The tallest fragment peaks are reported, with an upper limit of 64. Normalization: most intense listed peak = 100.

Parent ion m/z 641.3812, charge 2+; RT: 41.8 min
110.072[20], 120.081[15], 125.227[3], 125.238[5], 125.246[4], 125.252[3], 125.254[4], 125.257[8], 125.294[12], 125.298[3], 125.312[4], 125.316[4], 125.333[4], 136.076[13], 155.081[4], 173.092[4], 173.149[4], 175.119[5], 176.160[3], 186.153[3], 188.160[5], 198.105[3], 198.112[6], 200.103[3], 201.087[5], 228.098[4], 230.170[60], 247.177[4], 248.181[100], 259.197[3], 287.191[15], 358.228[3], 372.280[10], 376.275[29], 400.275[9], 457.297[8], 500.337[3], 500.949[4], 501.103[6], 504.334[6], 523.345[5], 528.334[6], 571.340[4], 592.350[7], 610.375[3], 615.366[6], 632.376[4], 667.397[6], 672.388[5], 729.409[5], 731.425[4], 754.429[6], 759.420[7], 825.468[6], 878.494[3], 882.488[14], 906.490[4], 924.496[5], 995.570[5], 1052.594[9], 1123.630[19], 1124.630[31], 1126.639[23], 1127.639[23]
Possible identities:
- [+229.1629]-GLGASGSFK[+229.1629]: 0.50
- [+229.1629]-GIGASGSFK[+229.1629]: 0.50
Neutral mass: 1280.748 Da
Ions assigned (top candidate):
110.072[20] [unassigned], 120.081[15] [Imm-F], 125.227[3] [unassigned], 125.238[5] [unassigned], 125.246[4] [unassigned], 125.252[3] [unassigned], 125.254[4] [unassigned], 125.257[8] [unassigned], 125.294[12] [unassigned], 125.298[3] [unassigned], 125.312[4] [unassigned], 125.316[4] [unassigned], 125.333[4] [unassigned], 136.076[13] [unassigned], 155.081[4] [unassigned], 173.092[4] [unassigned], 173.149[4] [unassigned], 175.119[5] [unassigned], 176.160[3] [unassigned], 186.153[3] [unassigned], 188.160[5] [unassigned], 198.105[3] [unassigned], 198.112[6] [unassigned], 200.103[3] [unassigned], 201.087[5] [unassigned], 228.098[4] [unassigned], 230.170[60] [cleaved tag], 247.177[4] [unassigned], 248.181[100] [unassigned], 259.197[3] [a1], 287.191[15] [b1], 358.228[3] [unassigned], 372.280[10] [a2], 376.275[29] [y1], 400.275[9] [b2], 457.297[8] [b3], 500.337[3] [a4], 500.949[4] [unassigned], 501.103[6] [unassigned], 504.334[6] [unassigned], 523.345[5] [y2], 528.334[6] [b4], 571.340[4] [unassigned], 592.350[7] [unassigned], 610.375[3] [y3], 615.366[6] [b5], 632.376[4] [p-H2O++], 667.397[6] [y4], 672.388[5] [b6], 729.409[5] [unassigned], 731.425[4] [a7], 754.429[6] [y5], 759.420[7] [b7], 825.468[6] [y6], 878.494[3] [a8], 882.488[14] [y7], 906.490[4] [b8], 924.496[5] [unassigned], 995.570[5] [y8], 1052.594[9] [unassigned], 1123.630[19] [unassigned], 1124.630[31] [unassigned], 1126.639[23] [unassigned], 1127.639[23] [unassigned]

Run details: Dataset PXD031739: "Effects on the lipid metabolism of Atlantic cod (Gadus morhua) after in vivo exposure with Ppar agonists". The material is from Gadus morhua. Conditions of this sample: material: liver. Digestion of the proteins employed trypsin. Mass spectrometer: Q Exactive. Fragmentation method: HCD.